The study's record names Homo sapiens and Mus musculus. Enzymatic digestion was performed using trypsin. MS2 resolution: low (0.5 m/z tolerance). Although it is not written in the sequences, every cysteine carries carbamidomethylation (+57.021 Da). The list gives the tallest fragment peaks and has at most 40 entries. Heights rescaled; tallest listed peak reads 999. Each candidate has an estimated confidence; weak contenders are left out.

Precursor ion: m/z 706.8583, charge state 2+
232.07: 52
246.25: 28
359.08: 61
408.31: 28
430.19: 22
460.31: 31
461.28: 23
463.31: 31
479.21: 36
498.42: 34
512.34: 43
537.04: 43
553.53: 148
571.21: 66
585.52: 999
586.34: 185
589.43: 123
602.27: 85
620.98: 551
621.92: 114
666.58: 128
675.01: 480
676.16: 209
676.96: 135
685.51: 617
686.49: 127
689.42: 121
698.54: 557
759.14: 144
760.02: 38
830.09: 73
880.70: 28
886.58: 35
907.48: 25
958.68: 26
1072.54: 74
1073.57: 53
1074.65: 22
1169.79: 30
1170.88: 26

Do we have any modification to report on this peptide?
Yes, this peptide has carbamylation on the N-terminus and oxidation on M5.

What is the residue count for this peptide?
12 residues.

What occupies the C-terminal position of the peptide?
Lysine, symbol K.

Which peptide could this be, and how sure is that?
[Carbamyl]-EAPPM[Oxidation]EKPEVVK
Estimated confidence: 0.85
Lower-ranked matches: anything else (prob. 0.15)

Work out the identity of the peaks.
246.25: y2; 537.04: y9++; 571.21: y5; 585.52: y10++; 620.98: y11++; 1072.54: y9; 1073.57: y9 isotope; 1169.79: y10; 1170.88: y10 isotope

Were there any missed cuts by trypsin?
No.

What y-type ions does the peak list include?
y2, y5, y9, y10 and y11.